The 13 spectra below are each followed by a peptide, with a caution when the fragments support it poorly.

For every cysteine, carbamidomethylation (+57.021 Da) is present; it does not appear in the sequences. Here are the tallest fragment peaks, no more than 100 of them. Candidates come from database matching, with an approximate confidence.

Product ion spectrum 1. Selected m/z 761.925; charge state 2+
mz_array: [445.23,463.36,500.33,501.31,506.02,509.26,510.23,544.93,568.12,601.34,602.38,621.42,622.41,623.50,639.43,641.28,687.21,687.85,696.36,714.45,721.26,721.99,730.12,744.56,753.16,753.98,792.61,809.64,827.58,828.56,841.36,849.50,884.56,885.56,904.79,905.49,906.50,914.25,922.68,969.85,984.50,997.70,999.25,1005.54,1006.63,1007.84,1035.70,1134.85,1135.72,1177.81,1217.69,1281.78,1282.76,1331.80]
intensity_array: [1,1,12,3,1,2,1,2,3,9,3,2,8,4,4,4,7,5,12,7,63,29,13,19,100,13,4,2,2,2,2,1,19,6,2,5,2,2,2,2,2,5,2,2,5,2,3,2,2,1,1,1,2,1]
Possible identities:
* QLM[Oxidation]HLGLLTPVER (prob. 0.99)
Organism: Homo sapiens | Neutral mass: 1521.835 Da | Residues whose order the peaks leave open: Q1-M3, P10-R13
Peak assignments:
mz,ion
500.33,y4
501.31,y4 isotope
509.26,b4-NH3
568.12,y10^2
601.34,y5
602.38,y5 isotope
621.42,b5-H2O
622.41,b5-NH3
623.50,b5-NH3 isotope
639.43,b5
696.36,b6
714.45,y6
753.16,parent-H2O^2
884.56,y8
885.56,y8 isotope
905.49,b8-NH3
906.50,b8-NH3 isotope
997.70,y9
1005.54,b9-H2O
1006.63,b9-NH3
1134.85,y10
1135.72,y10 isotope

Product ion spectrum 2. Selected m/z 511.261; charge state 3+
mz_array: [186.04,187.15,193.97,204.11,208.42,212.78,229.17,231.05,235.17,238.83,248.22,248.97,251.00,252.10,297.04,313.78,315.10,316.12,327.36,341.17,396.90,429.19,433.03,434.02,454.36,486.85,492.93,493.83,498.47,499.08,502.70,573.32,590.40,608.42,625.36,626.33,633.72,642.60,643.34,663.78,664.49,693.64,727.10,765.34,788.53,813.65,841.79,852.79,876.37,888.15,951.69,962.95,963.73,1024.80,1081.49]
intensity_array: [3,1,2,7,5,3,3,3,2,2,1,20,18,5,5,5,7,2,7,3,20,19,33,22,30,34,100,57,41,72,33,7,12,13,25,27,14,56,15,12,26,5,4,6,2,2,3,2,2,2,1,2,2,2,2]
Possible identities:
* [Acetyl]-MAALAEEQTEVAVK (prob. 0.60)
Neutral mass: 1530.761 Da
Peak assignments:
mz,ion
229.17,y2-NH3
429.19,b4
608.42,b11^2
693.64,b13^2

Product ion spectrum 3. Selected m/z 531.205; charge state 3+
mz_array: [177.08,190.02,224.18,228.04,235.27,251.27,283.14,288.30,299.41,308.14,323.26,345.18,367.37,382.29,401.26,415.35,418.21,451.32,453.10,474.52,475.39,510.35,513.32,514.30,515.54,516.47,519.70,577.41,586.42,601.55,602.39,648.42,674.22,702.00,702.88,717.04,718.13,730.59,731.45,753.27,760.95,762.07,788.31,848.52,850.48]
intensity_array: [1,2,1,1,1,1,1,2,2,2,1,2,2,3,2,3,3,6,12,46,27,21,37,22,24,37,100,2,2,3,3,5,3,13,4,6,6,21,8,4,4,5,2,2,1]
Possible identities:
* [Gln->pyro-Glu]-QDSDSESEDDGPTAR (prob. 0.90)
Organism: Homo sapiens | Neutral mass: 1590.593 Da | Residues whose order the peaks leave open: Q1-E6, S7-R15
Peak assignments:
mz,ion
474.52,y9^2

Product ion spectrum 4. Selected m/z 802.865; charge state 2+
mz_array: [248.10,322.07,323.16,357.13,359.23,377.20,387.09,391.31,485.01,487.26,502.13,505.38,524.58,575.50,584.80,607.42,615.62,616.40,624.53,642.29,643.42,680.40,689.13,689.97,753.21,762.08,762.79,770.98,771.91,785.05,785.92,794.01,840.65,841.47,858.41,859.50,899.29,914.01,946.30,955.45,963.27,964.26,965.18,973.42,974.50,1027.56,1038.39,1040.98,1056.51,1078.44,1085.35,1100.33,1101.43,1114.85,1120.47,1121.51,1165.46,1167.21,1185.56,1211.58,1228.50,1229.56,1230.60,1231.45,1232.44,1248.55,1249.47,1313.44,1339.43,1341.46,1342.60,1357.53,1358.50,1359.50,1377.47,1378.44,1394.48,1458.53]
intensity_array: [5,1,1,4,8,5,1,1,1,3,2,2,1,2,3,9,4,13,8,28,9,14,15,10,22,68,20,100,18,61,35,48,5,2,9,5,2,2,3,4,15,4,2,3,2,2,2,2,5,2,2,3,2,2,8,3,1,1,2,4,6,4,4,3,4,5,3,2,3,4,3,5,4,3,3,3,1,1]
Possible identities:
* NIEQM[Oxidation]DTDHKETK (prob. 0.99)
Organism: Homo sapiens | Neutral mass: 1603.715 Da | Residues whose order the peaks leave open: N1-I2, T7-D8, T12-K13
Peak assignments:
mz,ion
248.10,y2
357.13,b3
359.23,y3-H2O
377.20,y3
505.38,y4
642.29,y5
643.42,y5 isotope
680.40,y11-H2O^2
689.13,y11^2
794.01,parent-H2O^2
858.41,y7
859.50,y7 isotope
946.30,b8-NH3
955.45,y8-H2O
963.27,b8
964.26,b8 isotope
973.42,y8
974.50,y8 isotope
1100.33,b9
1101.43,b9 isotope
1120.47,y9
1121.51,y9 isotope
1211.58,b10-NH3
1228.50,b10
1229.56,b10 isotope
1248.55,y10
1249.47,y10 isotope
1357.53,b11
1358.50,b11 isotope

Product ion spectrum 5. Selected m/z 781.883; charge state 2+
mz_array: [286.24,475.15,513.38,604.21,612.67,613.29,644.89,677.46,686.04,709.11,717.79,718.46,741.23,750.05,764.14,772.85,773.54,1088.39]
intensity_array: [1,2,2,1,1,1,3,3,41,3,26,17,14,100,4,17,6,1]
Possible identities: unknown
Neutral mass: 1561.751 Da

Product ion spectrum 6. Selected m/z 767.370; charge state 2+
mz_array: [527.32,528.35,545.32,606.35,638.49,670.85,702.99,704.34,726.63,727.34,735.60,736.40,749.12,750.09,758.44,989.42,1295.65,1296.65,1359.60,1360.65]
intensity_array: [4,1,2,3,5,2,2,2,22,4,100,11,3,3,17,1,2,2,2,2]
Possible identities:
* EELIQNM[Oxidation]DRVDR (prob. 0.90)
Organism: Homo sapiens | Neutral mass: 1532.725 Da | Residues whose order the peaks leave open: L3-N6, M7-D8, R9-D11
Peak assignments:
mz,ion
527.32,y4-H2O
545.32,y4
638.49,y10^2
702.99,y11^2
727.34,b6
758.44,parent-H2O^2
989.42,b8
1359.60,b11
1360.65,b11 isotope

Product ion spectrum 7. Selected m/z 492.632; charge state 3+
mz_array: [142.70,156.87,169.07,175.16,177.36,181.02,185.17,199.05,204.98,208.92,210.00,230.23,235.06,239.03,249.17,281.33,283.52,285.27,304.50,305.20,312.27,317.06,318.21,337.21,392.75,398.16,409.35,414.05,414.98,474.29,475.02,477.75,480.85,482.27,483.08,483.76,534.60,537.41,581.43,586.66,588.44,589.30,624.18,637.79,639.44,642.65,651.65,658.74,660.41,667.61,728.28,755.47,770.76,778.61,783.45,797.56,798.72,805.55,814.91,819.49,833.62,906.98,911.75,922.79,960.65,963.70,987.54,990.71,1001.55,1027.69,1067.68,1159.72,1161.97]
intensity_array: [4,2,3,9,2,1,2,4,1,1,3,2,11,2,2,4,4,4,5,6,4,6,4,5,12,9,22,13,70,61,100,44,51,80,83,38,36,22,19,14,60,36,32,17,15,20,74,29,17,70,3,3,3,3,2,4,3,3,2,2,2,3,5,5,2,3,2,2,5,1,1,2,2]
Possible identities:
* TPLHLAVERGKVR (prob. 0.90)
Organism: Homo sapiens | Neutral mass: 1474.874 Da | Residues whose order the peaks leave open: T1-P2, L5-R9, G10-V12
Peak assignments:
mz,ion
175.16,y1
199.05,b2
230.23,y4^2
312.27,b3
639.44,y11^2
642.65,b12-H2O^2
651.65,b12^2
1027.69,y9

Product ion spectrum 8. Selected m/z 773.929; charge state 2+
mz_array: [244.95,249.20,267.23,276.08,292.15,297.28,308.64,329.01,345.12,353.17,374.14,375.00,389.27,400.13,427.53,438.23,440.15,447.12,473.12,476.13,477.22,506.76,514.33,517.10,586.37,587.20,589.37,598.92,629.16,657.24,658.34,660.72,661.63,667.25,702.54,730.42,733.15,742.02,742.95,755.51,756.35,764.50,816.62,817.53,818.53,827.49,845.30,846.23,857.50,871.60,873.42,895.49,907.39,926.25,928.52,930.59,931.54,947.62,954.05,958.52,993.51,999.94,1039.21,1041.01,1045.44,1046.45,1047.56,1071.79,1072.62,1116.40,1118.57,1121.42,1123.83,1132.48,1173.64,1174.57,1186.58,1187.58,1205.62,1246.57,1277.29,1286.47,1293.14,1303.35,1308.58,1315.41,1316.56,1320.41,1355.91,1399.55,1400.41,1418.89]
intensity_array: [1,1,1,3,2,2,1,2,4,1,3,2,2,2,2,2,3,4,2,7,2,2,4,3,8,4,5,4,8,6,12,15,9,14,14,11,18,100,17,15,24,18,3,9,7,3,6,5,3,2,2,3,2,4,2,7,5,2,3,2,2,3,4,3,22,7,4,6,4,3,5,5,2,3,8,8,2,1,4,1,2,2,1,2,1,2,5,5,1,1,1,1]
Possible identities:
* ILM[Oxidation]KDIDILNSAGK (prob. 0.99)
Organism: Homo sapiens | Neutral mass: 1545.843 Da | Residues whose order the peaks leave open: D5-I6, N10-K14
Peak assignments:
mz,ion
345.12,y4-NH3
374.14,b3
476.13,y5
477.22,y5 isotope
660.72,y12^2
702.54,y7
730.42,b6
817.53,y8
827.49,b7-H2O
958.52,b8
1045.44,y10
1046.45,y10 isotope
1071.79,b9
1072.62,b9 isotope
1173.64,y11

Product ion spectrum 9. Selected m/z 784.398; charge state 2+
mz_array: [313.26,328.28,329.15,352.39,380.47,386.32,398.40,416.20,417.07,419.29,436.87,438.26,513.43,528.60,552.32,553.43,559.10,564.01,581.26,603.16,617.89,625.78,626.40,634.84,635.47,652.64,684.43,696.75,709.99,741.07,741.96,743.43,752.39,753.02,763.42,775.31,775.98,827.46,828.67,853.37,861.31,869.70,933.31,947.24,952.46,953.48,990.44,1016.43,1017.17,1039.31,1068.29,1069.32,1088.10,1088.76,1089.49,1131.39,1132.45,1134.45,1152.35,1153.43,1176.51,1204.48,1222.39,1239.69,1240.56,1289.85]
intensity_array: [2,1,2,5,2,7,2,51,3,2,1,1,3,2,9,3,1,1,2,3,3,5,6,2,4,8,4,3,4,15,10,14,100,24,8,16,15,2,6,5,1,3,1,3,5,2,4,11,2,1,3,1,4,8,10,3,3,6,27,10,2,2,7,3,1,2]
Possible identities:
* LSVHDM[Oxidation]KPLDSPGR (prob. 0.99)
Organism: Homo sapiens | Neutral mass: 1566.781 Da | Residues whose order the peaks leave open: L1-S2, M6-K7, P8-D10, P12-R14
Peak assignments:
mz,ion
329.15,y3
416.20,y4
417.07,y4 isotope
419.29,b4-H2O
552.32,b5
553.43,b5 isotope
634.84,y11^2
684.43,y12^2
741.07,y7
775.31,parent-H2O^2
827.46,b7
1016.43,y9
1131.39,y10
1132.45,y10 isotope
1134.45,b10-H2O
1152.35,b10
1153.43,b10 isotope
1222.39,b11-NH3
1239.69,b11
1240.56,b11 isotope

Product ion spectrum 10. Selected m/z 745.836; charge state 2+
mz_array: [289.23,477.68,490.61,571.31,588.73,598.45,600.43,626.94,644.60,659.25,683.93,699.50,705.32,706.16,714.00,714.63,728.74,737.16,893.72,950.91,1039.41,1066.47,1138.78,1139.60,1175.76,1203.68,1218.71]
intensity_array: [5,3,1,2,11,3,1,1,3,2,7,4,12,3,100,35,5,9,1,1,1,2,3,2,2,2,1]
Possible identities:
* SSSM[Oxidation]ELHREENR (prob. 0.90)
Organism: Homo sapiens | Neutral mass: 1489.657 Da | Residues whose order the peaks leave open: S1-E5, L6-E10, N11-R12
Peak assignments:
mz,ion
289.23,y2
477.68,y7^2
737.16,parent-H2O^2

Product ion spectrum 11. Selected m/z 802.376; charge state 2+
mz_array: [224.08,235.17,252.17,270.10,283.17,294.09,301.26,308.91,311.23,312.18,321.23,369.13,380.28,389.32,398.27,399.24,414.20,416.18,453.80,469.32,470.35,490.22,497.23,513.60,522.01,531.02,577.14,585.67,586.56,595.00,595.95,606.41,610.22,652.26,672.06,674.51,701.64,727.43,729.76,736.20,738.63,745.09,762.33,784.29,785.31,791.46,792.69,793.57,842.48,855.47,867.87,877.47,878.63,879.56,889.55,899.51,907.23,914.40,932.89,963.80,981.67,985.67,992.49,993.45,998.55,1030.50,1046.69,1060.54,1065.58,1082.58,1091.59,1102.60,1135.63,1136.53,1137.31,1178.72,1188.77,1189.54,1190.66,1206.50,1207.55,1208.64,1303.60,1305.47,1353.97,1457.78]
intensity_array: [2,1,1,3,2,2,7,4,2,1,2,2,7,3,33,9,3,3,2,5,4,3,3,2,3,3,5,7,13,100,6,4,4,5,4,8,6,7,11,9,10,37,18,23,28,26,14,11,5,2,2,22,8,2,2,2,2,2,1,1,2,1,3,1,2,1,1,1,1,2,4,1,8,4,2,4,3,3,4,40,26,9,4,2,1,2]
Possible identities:
* DANDPVDDRHAPPGK (prob. 0.99)
Organism: Homo sapiens | Neutral mass: 1602.737 Da | Residues whose order the peaks leave open: A2-D4, P12-G14
Peak assignments:
mz,ion
380.28,y4-H2O
398.27,y4
416.18,b4
469.32,y5
595.00,y11^2
606.41,y6
727.43,b7
729.76,b14^2
736.20,y14-H2O^2
745.09,y14^2
762.33,y7
842.48,b8
877.47,y8
878.63,y8 isotope
992.49,y9
993.45,y9 isotope
998.55,b9
1091.59,y10
1135.63,b10
1136.53,b10 isotope
1189.54,b11-NH3
1206.50,b11
1207.55,b11 isotope

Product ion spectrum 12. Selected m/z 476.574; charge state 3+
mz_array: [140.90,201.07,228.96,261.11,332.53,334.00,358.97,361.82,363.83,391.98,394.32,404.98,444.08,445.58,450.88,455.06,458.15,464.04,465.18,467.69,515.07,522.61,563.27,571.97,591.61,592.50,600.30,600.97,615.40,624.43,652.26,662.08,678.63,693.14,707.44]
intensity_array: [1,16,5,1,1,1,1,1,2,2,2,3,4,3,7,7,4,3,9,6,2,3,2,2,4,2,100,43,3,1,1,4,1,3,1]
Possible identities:
* DIGNQLHM[Oxidation]LTNR (prob. 0.90)
Organism: Homo sapiens | Neutral mass: 1426.700 Da | Residues whose order the peaks leave open: D1-I2, L6-R12
Peak assignments:
mz,ion
201.07,a2
228.96,b2
450.88,y7^2
515.07,y8^2
571.97,y9^2
600.30,y10^2

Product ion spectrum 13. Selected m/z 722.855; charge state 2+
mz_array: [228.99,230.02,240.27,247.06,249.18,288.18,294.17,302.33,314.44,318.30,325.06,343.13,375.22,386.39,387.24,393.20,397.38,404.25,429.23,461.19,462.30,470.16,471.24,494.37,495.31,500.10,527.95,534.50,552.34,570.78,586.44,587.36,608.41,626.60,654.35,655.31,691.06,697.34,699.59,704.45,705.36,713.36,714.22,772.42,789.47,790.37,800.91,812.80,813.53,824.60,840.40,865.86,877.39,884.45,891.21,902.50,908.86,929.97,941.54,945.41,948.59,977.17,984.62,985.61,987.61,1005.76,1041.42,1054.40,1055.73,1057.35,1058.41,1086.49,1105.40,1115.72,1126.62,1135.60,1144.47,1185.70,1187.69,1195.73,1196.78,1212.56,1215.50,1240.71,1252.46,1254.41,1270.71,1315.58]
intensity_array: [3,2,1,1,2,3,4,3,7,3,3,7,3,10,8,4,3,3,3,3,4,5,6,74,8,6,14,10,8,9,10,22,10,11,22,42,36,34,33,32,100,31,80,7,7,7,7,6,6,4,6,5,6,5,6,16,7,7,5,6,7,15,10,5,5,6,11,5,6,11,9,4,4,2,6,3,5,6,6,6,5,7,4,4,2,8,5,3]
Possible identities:
* QEEEERENLLR (prob. 0.90)
Neutral mass: 1443.695 Da | Residues whose order the peaks leave open: Q1-E2, E3-L9
Peak assignments:
mz,ion
288.18,y2
714.22,parent-H2O^2
1041.42,y8-NH3
1187.69,y9
1270.71,b10

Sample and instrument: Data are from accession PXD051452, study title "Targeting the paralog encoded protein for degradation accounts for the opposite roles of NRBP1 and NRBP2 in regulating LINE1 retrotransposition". The sample analysed here came from Homo sapiens. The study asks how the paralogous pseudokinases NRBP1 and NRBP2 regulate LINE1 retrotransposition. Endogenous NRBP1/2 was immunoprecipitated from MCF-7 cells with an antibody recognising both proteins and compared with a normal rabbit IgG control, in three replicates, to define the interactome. The proteins had been digested by trypsin. Fragment tolerance: 0.5 m/z.